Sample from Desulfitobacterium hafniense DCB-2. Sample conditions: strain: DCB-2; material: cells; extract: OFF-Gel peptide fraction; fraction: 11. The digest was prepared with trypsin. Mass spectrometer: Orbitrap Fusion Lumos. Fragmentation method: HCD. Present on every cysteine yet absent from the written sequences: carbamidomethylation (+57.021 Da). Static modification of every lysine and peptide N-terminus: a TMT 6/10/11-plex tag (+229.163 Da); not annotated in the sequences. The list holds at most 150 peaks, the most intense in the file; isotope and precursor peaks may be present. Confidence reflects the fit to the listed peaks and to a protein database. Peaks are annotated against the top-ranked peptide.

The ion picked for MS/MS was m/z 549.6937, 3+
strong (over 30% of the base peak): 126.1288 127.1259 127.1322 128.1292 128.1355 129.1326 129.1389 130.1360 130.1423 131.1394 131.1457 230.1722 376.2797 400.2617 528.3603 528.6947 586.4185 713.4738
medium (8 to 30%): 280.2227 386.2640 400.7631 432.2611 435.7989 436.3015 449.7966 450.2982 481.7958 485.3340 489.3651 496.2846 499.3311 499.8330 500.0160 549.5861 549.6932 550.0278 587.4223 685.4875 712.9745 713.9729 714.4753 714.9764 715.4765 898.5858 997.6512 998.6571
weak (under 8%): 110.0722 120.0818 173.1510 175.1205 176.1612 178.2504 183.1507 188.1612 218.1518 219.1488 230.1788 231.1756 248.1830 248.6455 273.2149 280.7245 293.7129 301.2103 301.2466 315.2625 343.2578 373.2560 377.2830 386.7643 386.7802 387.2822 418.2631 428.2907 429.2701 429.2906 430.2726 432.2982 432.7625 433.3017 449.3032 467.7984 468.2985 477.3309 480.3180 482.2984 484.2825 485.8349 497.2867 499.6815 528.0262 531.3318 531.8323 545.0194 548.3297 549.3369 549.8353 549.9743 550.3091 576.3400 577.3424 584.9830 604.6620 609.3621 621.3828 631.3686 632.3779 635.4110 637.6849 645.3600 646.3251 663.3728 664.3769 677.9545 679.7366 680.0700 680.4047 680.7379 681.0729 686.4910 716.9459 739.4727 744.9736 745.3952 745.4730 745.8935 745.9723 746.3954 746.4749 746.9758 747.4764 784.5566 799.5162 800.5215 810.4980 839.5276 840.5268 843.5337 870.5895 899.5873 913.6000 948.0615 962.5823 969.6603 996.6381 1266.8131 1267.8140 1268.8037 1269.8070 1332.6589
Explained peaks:
376.2797 → y1
489.3651 → y2
586.4185 → y3
293.7129 → y3++
685.4875 → y4
784.5566 → y5
913.6000 → y6
432.2611 → b3++
962.5823 → b4
481.7958 → b4++
531.3318 → b5++
996.6381 → y7-CH4SO
799.5162 → b3-CH4SO
898.5858 → b4-CH4SO
997.6512 → b5-CH4SO
528.3603 → p-CH4SO+++
549.6932 → p+++
230.1722 → tag ion
126.1288 → reporter
127.1259 → reporter
127.1322 → reporter
128.1292 → reporter
128.1355 → reporter
129.1326 → reporter
129.1389 → reporter
130.1360 → reporter
130.1423 → reporter
131.1394 → reporter
131.1457 → reporter
231.1756 → tag ion isotope
377.2830 → y1 isotope
432.7625 → b3++ isotope
482.2984 → b4++ isotope
531.8323 → b5++ isotope
550.0278 → p+++ isotope
587.4223 → y3 isotope
686.4910 → y4 isotope
800.5215 → b3-CH4SO isotope
899.5873 → b4-CH4SO isotope
998.6571 → b5-CH4SO isotope
First choice: KM[Oxidation]EVVPLK [0.99]
Modified residues: oxidation on M2; Elemental formula: C67[13C]12H138N13[15N]3O18S; Theoretical neutral mass: 1646.0409 Da; Share of listed intensity explained: 52%; Bonds covered: 6 of 7; Species: Desulfitobacterium hafniense; Observed mass: 1646.059 Da; Order not shown by the fragments: K1-M2